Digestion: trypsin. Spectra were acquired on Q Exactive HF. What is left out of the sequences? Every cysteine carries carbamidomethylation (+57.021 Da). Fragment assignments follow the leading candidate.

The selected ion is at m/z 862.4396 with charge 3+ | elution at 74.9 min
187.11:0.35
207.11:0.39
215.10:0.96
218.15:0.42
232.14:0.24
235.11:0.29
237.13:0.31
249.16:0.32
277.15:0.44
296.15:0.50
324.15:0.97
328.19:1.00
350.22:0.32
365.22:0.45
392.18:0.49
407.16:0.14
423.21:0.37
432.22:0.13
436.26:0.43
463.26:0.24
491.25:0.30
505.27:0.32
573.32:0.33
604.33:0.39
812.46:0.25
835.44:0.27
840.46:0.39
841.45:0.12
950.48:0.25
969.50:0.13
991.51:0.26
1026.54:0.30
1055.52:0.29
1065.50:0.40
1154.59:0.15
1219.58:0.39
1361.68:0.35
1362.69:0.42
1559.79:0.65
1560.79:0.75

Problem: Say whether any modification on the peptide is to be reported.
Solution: No, none.

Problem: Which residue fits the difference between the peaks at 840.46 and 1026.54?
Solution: Gap: 186.08 | Match: tryptophan (W) | Residue mass: 186.08

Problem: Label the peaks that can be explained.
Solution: 328.19 b3+ | 324.15 internal-HW | 215.10 b2+ | 1560.79 y14+ M+1 | 1559.79 y14+ | 296.15 internal-HW-CO | 392.18 internal-DLY | 365.22 y3+ | 277.15 internal-LY | 436.26 y4+ | 1362.69 y12+ M+1 | 218.15 y2+ | 1065.50 y9+ | 604.33 b5+ | 840.46 b7+ | 423.21 internal-VHW | 187.11 a2+ | 1361.68 y12+ | 573.32 y5+ | 350.22 internal-LVH | 249.16 internal-LY-CO | 505.27 internal-DLYL | 237.13 internal-VH | 491.25 b4+ | 1026.54 b8+ | 835.44 y7+ | 991.51 y17++ | 950.48 y8+ | 463.26 a4+

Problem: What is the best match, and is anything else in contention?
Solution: VDLYLVHWPTPAKDDYVHAFAK
Match confidence: 90%

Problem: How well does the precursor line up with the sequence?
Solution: Referenced to the computed m/z of 862.4444, the error is -5.6 ppm.

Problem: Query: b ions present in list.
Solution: b2, b3, b4, b5, b7 and b8.